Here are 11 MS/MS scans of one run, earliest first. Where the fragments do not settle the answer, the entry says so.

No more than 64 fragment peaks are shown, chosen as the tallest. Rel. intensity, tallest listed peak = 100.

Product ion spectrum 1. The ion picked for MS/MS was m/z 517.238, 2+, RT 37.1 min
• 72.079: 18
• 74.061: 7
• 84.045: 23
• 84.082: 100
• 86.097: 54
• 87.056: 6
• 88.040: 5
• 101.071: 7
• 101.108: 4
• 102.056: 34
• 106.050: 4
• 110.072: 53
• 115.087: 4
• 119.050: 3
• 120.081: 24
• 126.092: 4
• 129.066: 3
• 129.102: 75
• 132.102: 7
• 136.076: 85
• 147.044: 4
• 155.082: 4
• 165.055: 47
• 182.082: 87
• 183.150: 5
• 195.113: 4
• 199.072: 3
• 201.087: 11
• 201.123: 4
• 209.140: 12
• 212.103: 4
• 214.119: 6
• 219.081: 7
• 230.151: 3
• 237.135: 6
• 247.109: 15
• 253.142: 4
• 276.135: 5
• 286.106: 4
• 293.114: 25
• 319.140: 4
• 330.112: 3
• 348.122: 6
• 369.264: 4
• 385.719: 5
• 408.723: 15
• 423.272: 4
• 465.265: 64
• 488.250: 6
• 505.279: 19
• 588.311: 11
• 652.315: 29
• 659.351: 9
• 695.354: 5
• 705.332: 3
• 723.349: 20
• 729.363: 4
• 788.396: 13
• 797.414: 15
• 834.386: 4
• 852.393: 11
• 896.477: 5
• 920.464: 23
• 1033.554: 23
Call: KTFQM(ox)AEY, 0.90
Formula: C46H68N10O15S
Protein match: Replication factor C subunit 2 (RFC2, P35250)
Species: Homo sapiens
Order not fixed by the main ion series: K1-T2, F3-Q4
Matched peaks:
74.06: immonium T
84.05: immonium E-H2O
84.08: immonium K-NH3
101.07: immonium Q
101.11: a1
102.06: immonium E
120.08: immonium F
136.08: immonium Y
182.08: y1
230.15: b2
253.14: b4²⁺
293.11: y2-H2O
330.11: int. M(ox)AE-H2O
348.12: int. M(ox)AE
488.25: b4-NH3
505.28: b4
652.32: b5
659.35: b6-CH4SO
695.35: a6
705.33: b6-H2O
723.35: b6
788.40: b7-CH4SO
834.39: b7-H2O
852.39: b7

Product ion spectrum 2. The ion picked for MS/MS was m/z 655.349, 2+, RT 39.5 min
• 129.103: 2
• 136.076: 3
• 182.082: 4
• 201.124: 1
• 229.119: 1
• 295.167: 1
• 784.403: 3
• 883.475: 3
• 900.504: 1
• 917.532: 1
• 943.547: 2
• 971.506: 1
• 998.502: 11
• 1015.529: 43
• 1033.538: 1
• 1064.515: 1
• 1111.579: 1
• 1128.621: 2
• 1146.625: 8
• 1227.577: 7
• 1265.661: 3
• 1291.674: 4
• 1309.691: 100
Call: STQRRTAVDLY, 0.90
Formula: C55H92N18O19
Protein match: GON-4-like protein (GON4L, Q3T8J9)
Species: Homo sapiens
Order not fixed by the main ion series: S1-V8
Matched peaks:
136.08: immonium Y
182.08: y1
295.17: y2
784.40: b7-NH3
883.48: b8-NH3
900.50: b8
998.50: b9-NH3
1015.53: b9
1111.58: b10-NH3
1128.62: b10
1309.69: parent

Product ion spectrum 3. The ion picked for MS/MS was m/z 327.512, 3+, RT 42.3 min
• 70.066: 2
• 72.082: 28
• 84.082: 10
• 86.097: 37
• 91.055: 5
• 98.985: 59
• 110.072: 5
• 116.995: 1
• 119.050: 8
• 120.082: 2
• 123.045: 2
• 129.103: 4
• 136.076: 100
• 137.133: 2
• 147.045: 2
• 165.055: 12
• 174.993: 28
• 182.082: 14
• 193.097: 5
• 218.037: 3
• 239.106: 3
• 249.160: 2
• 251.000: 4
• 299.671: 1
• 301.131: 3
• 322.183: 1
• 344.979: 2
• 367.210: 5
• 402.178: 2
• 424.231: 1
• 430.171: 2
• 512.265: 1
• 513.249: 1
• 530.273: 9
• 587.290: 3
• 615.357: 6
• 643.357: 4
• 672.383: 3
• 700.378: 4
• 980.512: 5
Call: KTHYIVGY, 0.95
Formula: C47H69N11O12
Protein match: Dolichyl-diphosphooligosaccharide--protein glycosyltransferase subunit 1 (RPN1, P04843)
Species: Homo sapiens
Order not fixed by the main ion series: K1-H3
Matched peaks:
72.08: immonium V
84.08: immonium K-NH3
86.10: immonium L/I
110.07: immonium H
136.08: immonium Y
182.08: y1
239.11: y2
301.13: int. HY
322.18: b5²⁺
367.21: b3
402.18: int. THY
512.27: b4-H2O
513.25: b4-NH3
530.27: b4
643.36: b5

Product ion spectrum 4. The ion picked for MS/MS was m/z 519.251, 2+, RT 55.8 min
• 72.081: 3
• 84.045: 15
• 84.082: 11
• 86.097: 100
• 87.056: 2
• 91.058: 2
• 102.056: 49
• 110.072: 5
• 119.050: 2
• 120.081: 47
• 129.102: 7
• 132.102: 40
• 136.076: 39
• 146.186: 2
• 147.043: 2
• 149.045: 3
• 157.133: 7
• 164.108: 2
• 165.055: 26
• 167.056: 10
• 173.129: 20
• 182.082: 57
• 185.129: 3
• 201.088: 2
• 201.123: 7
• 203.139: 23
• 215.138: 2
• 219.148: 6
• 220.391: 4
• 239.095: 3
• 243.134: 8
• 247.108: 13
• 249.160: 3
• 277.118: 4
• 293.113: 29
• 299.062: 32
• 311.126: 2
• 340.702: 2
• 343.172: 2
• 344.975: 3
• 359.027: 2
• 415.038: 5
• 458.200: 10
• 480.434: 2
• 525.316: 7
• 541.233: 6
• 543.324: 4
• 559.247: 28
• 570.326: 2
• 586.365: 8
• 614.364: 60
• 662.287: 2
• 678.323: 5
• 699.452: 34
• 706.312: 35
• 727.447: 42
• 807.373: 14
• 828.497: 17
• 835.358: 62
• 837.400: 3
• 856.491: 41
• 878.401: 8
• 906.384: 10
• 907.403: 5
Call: RADDTFEAL, 0.95
Formula: C44H68N12O17
Protein match: Elongin-B (ELOB, Q15370)
Species: Homo sapiens
Order not fixed by the main ion series: R1-D3
Matched peaks:
84.05: immonium E-H2O
86.10: immonium L/I
102.06: immonium E
120.08: immonium F
132.10: y1
185.13: y2-H2O
203.14: y2
343.17: b3
458.20: b4
541.23: b5-H2O
559.25: b5
678.32: a6
706.31: b6
835.36: b7

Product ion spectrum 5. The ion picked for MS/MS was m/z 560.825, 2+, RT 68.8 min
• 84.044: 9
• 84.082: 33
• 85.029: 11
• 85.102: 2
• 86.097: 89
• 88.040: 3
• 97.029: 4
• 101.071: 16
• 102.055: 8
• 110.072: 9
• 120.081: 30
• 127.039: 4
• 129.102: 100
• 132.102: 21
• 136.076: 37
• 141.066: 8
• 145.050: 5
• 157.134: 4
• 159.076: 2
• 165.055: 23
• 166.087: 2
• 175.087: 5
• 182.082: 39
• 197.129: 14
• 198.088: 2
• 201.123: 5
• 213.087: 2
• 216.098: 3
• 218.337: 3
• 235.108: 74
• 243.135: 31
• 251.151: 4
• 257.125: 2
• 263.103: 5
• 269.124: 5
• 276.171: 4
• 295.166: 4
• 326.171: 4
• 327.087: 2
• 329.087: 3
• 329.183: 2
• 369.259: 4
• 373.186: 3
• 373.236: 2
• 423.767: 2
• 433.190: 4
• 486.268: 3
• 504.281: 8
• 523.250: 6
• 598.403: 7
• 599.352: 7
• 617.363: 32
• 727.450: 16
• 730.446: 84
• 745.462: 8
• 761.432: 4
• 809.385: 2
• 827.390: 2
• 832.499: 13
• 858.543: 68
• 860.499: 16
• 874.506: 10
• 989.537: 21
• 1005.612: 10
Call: DFKIRTVEI, 0.98
Formula: C51H85N13O15
Protein match: Ras-related protein Rab-35 (RAB35, Q15286)
Species: Homo sapiens
Order not fixed by the main ion series: R5-T6
Matched peaks:
84.04: immonium E-H2O
84.08: immonium K-NH3
86.10: immonium L/I
88.04: a1
102.06: immonium E
120.08: immonium F
132.10: y1
201.12: int. TV
235.11: a2
243.14: y2-H2O
263.10: b2
276.17: int. FK
373.19: b3-H2O
486.27: b4-H2O
504.28: b4
599.35: y5-H2O
617.36: y5
730.45: y6
761.43: b6
858.54: y7
860.50: b7
989.54: b8
1005.61: y8

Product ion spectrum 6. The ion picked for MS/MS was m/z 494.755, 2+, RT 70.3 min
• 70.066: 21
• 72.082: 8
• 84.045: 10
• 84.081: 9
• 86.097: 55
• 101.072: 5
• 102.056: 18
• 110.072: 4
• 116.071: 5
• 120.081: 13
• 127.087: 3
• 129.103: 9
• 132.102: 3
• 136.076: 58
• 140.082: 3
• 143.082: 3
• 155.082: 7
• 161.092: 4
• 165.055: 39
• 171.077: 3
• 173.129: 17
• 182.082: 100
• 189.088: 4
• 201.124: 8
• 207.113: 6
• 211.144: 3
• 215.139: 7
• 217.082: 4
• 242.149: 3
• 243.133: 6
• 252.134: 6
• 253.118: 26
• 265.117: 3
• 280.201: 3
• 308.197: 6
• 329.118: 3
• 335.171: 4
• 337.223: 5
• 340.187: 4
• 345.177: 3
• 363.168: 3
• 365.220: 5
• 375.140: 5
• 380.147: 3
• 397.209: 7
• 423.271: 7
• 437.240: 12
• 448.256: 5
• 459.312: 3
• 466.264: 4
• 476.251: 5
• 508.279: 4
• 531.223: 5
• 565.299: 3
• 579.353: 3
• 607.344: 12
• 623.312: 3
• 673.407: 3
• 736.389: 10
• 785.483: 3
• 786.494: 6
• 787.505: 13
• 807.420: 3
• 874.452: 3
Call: LEGPPLEAY, 0.80
Matched peaks:
70.07: immonium P
84.05: immonium E-H2O
86.10: immonium L/I
102.06: immonium E
127.09: int. GP-CO
136.08: immonium Y
155.08: int. GP
182.08: y1
211.14: int. PL
215.14: a2
243.13: b2
252.13: int. GPP
253.12: y2
308.20: int. PPL
340.19: int. PLE
365.22: int. GPPL
397.21: b4
437.24: int. PPLE
476.25: b5-H2O
508.28: int. PPLEA
579.35: a6
607.34: b6
736.39: b7
807.42: b8

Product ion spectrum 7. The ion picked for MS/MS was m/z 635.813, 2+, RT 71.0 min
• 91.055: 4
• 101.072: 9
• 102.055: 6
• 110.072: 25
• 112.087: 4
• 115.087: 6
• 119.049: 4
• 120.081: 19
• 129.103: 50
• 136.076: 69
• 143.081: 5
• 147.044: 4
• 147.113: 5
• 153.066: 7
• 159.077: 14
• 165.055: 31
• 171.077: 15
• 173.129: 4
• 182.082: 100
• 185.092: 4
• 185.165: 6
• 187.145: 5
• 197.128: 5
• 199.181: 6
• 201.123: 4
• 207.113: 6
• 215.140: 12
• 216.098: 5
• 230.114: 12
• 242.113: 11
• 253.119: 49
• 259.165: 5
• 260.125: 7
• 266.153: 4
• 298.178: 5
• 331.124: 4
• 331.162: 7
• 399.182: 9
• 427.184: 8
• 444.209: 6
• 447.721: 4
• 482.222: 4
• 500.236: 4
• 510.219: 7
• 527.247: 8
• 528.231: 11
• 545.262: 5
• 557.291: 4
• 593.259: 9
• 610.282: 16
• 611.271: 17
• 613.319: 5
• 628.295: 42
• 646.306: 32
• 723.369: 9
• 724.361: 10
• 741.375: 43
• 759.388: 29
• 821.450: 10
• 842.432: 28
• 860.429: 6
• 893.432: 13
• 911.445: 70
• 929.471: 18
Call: QSDLTTLTSAAY, 0.99
Formula: C54H87N13O22
Protein match: G protein pathway suppressor 2 (GPS2, Q13227)
Species: Homo sapiens
Order not fixed by the main ion series: Q1-S2, S9-A10
Matched peaks:
101.07: a1
115.09: int. AA-CO
136.08: immonium Y
143.08: int. AA
159.08: int. SA
182.08: y1
187.15: int. LT-CO
197.13: int. LT-H2O
215.14: int. LT
216.10: b2
230.11: int. SAA
242.11: int. TSA-H2O
253.12: y2
260.13: int. TSA
331.12: b3
331.16: int. TSAA
427.18: b4-NH3
444.21: b4
527.25: b5-H2O
528.23: b5-NH3
545.26: b5
628.30: b6-H2O
646.31: b6
741.38: b7-H2O
759.39: b7
842.43: b8-H2O
860.43: b8

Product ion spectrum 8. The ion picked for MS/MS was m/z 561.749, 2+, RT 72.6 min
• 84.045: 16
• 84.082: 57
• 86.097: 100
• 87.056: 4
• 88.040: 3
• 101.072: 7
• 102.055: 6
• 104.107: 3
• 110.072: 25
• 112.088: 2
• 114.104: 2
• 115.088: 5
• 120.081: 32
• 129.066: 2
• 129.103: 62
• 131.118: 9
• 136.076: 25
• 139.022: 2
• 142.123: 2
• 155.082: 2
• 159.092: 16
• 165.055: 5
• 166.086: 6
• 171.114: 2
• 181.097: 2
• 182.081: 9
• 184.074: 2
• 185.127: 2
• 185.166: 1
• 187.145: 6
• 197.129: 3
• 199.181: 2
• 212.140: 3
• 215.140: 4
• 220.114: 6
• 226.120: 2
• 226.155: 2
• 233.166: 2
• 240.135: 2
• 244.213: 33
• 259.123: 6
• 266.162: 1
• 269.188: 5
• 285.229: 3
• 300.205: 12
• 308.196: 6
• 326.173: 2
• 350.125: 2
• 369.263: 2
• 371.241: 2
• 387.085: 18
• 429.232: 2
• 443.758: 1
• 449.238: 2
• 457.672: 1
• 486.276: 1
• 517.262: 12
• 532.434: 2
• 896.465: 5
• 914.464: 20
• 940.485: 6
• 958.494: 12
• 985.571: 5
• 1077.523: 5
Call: not identified

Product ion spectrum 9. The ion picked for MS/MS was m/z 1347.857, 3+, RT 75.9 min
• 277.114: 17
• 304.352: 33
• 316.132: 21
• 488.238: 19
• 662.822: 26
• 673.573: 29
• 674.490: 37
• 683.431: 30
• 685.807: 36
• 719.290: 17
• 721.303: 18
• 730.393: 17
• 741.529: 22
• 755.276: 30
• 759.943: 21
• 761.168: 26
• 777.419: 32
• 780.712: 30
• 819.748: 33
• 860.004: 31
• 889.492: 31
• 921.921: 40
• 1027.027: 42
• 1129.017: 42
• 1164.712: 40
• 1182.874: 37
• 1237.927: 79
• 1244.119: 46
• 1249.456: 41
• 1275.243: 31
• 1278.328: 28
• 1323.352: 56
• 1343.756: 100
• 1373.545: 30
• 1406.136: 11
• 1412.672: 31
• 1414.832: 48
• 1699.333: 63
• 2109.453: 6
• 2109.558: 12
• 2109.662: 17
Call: no reliable match

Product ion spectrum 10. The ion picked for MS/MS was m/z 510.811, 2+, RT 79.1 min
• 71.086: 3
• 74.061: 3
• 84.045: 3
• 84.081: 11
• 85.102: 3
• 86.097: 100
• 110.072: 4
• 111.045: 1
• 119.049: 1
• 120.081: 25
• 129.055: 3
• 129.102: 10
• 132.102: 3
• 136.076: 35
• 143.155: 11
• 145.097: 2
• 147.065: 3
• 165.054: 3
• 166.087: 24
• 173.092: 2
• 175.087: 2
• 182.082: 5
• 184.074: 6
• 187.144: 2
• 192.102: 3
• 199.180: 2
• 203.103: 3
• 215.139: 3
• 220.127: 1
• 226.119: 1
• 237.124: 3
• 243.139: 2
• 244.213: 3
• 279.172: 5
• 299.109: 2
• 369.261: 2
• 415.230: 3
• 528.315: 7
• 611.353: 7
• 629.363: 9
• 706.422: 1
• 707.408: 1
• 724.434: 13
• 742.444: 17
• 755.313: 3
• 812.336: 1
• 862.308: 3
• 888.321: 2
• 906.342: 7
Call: ATNKITIIF, 0.95
Formula: C48H81N11O13
Protein match: Repulsive guidance molecule B (RGMB, Q6NW40)
Species: Homo sapiens
Order not fixed by the main ion series: A1-T2, N3-K4
Matched peaks:
74.06: immonium T
84.08: immonium K-NH3
86.10: immonium L/I
120.08: immonium F
145.10: a2
166.09: y1
173.09: b2
187.14: int. IT-CO
215.14: int. IT
279.17: y2
415.23: b4
528.32: b5
611.35: b6-H2O
629.36: b6
724.43: b7-H2O
742.44: b7

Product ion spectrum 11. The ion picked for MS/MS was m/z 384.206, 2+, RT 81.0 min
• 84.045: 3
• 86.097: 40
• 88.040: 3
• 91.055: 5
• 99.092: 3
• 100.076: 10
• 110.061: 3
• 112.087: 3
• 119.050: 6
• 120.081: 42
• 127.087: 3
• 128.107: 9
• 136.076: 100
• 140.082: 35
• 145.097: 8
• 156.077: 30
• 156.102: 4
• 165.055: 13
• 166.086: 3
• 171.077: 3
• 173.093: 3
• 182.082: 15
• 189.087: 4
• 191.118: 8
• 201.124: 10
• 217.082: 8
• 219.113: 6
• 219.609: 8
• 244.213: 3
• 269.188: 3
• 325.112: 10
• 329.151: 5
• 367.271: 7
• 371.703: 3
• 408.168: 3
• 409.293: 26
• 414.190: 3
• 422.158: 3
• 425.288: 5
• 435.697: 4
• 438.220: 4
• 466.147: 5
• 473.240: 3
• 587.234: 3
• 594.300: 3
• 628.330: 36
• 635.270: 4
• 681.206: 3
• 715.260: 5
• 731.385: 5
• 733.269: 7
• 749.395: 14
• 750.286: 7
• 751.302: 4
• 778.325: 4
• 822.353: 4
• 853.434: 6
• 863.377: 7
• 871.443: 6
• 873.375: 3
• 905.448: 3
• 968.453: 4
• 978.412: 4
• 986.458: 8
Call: unidentified

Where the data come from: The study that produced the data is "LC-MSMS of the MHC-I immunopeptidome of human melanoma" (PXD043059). Species of origin: Homo sapiens. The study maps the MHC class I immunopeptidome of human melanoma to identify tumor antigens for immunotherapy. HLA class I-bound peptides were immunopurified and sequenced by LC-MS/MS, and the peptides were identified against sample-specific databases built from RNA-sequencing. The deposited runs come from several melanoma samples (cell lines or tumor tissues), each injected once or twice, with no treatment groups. No protease step here; the peptides were measured undigested. Run on orbitrap.